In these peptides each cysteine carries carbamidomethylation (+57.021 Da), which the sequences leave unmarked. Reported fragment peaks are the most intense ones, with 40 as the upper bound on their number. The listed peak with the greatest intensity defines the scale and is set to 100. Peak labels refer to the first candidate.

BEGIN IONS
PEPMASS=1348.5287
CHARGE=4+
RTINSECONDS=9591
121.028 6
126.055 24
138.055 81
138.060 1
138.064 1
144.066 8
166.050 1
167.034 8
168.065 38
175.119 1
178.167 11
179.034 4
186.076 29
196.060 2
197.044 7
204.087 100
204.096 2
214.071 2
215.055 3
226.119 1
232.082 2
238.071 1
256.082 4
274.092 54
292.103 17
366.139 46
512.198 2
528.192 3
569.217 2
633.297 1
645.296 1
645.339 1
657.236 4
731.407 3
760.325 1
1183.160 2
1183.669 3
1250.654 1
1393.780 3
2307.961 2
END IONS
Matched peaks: none
Plausible peptides: no reliable match

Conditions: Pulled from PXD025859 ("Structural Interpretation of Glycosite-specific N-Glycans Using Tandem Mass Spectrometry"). Sample conditions: organism: Mus musculus; material: brain; treatment: untreated; extract: C18 desalting, MAX then HILIC glycopeptide enrichment. The peptides come from proteins digested with trypsin. The instrument was Orbitrap Fusion Lumos, and the fragmentation method was HCD.